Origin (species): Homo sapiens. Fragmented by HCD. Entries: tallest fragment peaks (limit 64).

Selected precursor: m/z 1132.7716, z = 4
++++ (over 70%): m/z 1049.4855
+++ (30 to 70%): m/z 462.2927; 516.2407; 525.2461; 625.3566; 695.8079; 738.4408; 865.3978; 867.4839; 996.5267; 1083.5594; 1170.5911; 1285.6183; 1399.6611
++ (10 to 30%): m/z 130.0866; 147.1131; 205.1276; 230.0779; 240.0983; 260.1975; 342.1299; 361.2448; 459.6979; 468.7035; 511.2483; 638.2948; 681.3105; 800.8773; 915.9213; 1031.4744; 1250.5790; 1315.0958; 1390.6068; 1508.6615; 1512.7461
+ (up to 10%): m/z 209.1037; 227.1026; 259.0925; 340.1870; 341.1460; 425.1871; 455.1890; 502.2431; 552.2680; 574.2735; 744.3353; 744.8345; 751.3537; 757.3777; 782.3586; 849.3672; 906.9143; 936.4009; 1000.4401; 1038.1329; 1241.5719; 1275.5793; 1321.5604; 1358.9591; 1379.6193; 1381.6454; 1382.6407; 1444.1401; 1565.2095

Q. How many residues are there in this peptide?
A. 39 residues in total.

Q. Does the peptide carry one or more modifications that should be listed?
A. Yes, the peptide is modified: carbamylation on the N-terminus.

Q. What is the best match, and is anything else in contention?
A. [Carbamyl]-DPSKAHVEHMQSLPEDPLETSKEEEELNDSSEELYTTIK, probability 90%

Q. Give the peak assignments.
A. b12^2 at 695.8079; y4 at 462.2927; y5 at 625.3566; y7 at 867.4839; y12 at 1399.6611; y9 at 1083.5594; y10 at 1170.5911; y11 at 1285.6183; y6 at 738.4408; y8 at 996.5267; b15^2 at 865.3978; int. PED at 342.1299; y3 at 361.2448; b12 at 1390.6068; y1 at 147.1131; int. PEDPLE at 681.3105; b14^2 at 800.8773; y2 at 260.1975; y1-NH3 at 130.0866; y13 at 1512.7461; int. ND at 230.0779; int. PEDPL at 552.2680; int. AH at 209.1037; b27^2 at 1565.2095; y12-NH3 at 1382.6407; y12-H2O at 1381.6454; int. EE at 259.0925; int. LPE at 340.1870; int. PE at 227.1026